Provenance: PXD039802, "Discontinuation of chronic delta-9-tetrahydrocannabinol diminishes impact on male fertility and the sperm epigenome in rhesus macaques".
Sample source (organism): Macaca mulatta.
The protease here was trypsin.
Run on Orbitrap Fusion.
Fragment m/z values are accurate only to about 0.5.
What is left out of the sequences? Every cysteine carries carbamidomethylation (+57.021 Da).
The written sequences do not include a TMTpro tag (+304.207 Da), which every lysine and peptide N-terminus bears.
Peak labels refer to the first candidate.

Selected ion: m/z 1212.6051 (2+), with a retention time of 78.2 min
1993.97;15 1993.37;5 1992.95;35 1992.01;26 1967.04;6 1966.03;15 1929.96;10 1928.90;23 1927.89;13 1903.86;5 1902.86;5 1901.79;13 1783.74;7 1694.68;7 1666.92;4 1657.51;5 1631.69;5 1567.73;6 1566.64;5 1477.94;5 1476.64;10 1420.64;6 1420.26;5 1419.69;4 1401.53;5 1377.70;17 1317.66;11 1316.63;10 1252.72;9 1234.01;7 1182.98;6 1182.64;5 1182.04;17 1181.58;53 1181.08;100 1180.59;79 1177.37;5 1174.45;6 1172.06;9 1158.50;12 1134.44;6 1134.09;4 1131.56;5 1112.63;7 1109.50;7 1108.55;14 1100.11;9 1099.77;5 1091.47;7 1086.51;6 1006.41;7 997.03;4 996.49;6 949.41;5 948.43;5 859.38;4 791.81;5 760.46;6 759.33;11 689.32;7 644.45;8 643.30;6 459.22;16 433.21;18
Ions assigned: {"y4": 459.22, "y7 +GQD": 759.33, "y12": 1316.63, "y13 +C": 1476.64, "y15 +SM": 1694.68, "y18 +PLS": 1992.01, "y18 2+": 996.49, "b1 +Q": 433.21, "b3 +PL": 643.30, "b6 +SSM": 948.43, "b7 +C": 1108.55, "b10 +PTI": 1419.69, "b11 +M(ox)": 1566.64, "b15": 1966.03, "b7-NH3": 1091.47, "y7 iso1": 760.46, "b7 iso1": 1109.50, "b15 iso1": 1967.04, "y18 iso1": 1992.95}
Proposed sequence: QPLSSMCPTIM(ox)VGQDGQVR, probability 99%
Formula: C94[13C]7H171N27[15N]2O33S3
Theoretical neutral mass: 2423.1932 Da
Backbone bonds with an ion: 9 of 18
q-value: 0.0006
Residues the ladder does not order: P2-L3, S5-M6, P8-I10, G13-D15, G16-R19